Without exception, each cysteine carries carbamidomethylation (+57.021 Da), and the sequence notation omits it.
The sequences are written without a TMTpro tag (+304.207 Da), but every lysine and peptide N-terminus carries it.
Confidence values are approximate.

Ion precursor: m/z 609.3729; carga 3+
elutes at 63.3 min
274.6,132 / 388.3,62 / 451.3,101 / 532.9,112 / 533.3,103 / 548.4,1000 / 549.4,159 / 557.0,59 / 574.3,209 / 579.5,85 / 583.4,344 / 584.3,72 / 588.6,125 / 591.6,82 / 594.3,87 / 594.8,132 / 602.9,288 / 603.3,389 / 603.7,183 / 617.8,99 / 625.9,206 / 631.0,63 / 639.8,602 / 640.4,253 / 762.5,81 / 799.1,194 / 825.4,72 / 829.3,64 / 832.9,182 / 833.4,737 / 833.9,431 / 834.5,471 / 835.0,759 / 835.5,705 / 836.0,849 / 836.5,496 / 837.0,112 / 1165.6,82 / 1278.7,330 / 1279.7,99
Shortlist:
#1 LRPYTETLPK (high, 99%)
Chemical formula: C72[13C]14H142N16[15N]4O22; Calculated mass: 1825.0959 Da; Mass error: +0.6 ppm; Cleavages seen: 5 of 9; Residues whose order the peaks leave open: L1-R2, P3-E6
Peak identities: y1 (451.3); y2 (548.4); y2++ (274.6); y4 (762.5); b2 (574.3); b6++ (532.9); b7 (1165.6); b7++ (583.4); b8 (1278.7); b8++ (639.8); y8-H2O++ (617.8); b8-H2O++ (631.0); parent-H2O+++ (603.3); y2 M+1 (549.4); b8 M+1 (1279.7)

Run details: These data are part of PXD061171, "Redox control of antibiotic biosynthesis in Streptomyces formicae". The sample comes from Streptomyces formicae. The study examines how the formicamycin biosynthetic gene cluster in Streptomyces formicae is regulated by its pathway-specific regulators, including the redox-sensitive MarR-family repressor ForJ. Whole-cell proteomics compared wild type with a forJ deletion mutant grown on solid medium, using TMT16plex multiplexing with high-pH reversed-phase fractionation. Sample conditions: material: whole-cell biomass; medium: SFM agar; time: 5 days growth. The protease here was trypsin. How were the spectra acquired? On Orbitrap Eclipse, using CID. Fragments were measured at unit resolution, so match them within 0.5 m/z.